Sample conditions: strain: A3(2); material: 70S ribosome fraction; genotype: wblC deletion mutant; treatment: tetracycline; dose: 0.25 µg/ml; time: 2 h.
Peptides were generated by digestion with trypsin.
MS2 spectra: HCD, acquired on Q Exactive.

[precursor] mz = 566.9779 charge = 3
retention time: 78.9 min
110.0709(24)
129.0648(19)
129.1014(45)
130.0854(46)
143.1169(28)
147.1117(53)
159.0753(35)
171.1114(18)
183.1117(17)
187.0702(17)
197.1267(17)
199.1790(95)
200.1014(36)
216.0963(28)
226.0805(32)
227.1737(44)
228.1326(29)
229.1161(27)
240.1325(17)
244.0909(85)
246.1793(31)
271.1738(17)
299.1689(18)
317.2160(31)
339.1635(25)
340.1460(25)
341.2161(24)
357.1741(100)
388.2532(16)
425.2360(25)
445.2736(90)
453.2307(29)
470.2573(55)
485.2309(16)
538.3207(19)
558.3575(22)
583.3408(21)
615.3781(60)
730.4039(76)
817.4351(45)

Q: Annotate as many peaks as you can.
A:
147.1117	y1
246.1793	y2
317.2160	y3
388.2532	y4
445.2736	y5
558.3575	y6
615.3781	y7
730.4039	y8
817.4351	y9
227.1737	b2
341.2161	b3
470.2573	b4
583.3408	b5
129.1014	y1-18
130.0854	y1-17
453.2307	b4-17
199.1790	a2
129.0648	internal-GA
143.1169	internal-GL-28
159.0753	internal-AS
171.1114	internal-GL
187.0702	internal-DA
200.1014	internal-GAA
216.0963	internal-NE-28
226.0805	internal-NE-18
228.1326	internal-LN
229.1161	internal-LD
244.0909	internal-NE
299.1689	internal-GLGA
339.1635	internal-LNE-18
357.1741	internal-LNE

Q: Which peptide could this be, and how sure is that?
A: LLNELLDASN(deam)GLGAAVK
Estimated probability: 99%

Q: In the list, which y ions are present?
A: y1, y2, y3, y4, y5, y6, y7, y8 and y9.

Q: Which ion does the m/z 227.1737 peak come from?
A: mz=227.1737; ion=b2; description=the first 2 residues (LL), charge 1+

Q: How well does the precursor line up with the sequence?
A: theoretical_mz=566.9806; error=-4.8 ppm.